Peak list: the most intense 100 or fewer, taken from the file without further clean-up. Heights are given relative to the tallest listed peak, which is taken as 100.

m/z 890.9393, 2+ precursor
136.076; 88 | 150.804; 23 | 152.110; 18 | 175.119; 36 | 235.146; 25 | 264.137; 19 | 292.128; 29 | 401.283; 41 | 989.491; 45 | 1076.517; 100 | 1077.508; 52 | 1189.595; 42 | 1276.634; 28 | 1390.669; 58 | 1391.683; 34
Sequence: VYQNSLSNEETDIIR
Confidence: 99%
Molecular formula: C75H121N21O29; Monoisotopic mass: 1779.8639 Da; Precursor error: +0.1 ppm; Share of listed intensity explained: 82%; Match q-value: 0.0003; Source protein: Glycosyl transferase, group 2 family protein (cps2F, A0A0H2ZPF7); Residues: 263-277; Organism: Streptococcus pneumoniae; Neutral mass: 1779.864 Da; Order not shown by the fragments: V1-Q3, N8-D12
What each peak is:
ion	m/z
y1	175.119
y3	401.283
y8	989.491
y9	1076.517
y10	1189.595
y11	1276.634
y12	1390.669
a2	235.146
int(YQ)	292.128
immonium Y	136.076
y12 isotope	1391.683

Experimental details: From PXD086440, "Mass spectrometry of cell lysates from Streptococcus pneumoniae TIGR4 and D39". Species in the dataset: Streptococcus pneumoniae TIGR4 and Streptococcus pneumoniae D39. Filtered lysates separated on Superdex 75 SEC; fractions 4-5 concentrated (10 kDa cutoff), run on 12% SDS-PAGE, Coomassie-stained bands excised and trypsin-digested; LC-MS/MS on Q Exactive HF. Sample conditions: strain: D39; genotype: wild type; material: cell lysate; extract: size-exclusion fractions 4-5, >10 kDa, SDS-PAGE band. Digestion: trypsin. Tandem mass spectra were obtained on Q Exactive HF by means of HCD fragmentation.